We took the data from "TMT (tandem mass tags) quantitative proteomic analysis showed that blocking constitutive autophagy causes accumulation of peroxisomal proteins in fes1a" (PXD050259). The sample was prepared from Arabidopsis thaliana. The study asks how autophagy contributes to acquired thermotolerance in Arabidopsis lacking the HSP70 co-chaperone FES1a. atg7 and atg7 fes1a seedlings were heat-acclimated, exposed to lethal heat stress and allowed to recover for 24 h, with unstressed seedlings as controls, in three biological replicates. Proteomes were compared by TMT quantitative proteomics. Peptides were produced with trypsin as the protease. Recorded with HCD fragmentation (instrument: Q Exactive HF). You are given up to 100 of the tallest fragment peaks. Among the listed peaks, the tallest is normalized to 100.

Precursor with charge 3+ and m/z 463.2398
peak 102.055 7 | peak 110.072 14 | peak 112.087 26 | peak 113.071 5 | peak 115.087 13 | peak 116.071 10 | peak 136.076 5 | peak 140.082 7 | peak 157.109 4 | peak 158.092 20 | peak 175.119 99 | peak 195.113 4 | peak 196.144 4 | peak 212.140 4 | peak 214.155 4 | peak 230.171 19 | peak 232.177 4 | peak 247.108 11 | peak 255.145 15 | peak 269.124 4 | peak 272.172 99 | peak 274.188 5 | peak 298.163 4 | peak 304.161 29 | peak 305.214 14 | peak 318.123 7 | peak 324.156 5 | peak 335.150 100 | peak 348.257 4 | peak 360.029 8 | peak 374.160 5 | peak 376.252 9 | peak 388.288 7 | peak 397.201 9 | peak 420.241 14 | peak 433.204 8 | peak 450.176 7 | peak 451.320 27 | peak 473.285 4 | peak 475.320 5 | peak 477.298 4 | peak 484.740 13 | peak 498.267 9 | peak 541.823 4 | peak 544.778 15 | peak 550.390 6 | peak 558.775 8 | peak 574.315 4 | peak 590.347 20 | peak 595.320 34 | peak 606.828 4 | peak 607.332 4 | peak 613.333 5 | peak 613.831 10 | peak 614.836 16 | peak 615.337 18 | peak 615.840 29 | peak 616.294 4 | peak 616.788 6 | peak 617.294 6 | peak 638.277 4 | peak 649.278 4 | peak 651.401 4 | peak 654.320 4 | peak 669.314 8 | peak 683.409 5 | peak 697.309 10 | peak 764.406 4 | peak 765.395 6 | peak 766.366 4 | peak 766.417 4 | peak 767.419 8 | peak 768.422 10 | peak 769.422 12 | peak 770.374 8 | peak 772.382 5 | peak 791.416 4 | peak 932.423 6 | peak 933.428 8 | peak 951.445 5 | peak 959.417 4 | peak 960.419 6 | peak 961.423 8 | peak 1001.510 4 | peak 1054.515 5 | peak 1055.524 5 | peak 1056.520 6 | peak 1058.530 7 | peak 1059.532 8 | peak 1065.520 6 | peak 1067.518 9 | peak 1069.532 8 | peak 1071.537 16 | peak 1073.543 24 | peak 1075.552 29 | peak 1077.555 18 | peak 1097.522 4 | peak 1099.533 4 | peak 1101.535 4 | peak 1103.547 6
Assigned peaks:
imm. E: 102.055
imm. R-NH3: 112.087
y1-H2O: 157.109
y1-NH3: 158.092
y1: 175.119
y2-NH3: 255.145
y2: 272.172
y5 2+: 298.163
whole tag: 305.214
int(PPE): 324.156
int(C(+57.02)GR): 374.160
b4 2+: 397.201
b1: 420.241
y8 2+: 484.740
y4: 498.267
b7 2+: 558.775
y5: 595.320
y7-NH3: 791.416
y8-NH3: 951.445
ID: (+304.21)-DC(+57.02)GRPPEPR, 95%
Elemental formula: C51[13C]7H95N17[15N]2O18S; Error: -1.7 ppm; Bond coverage: 5 of 8; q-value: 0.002; Neutral mass: 1386.698 Da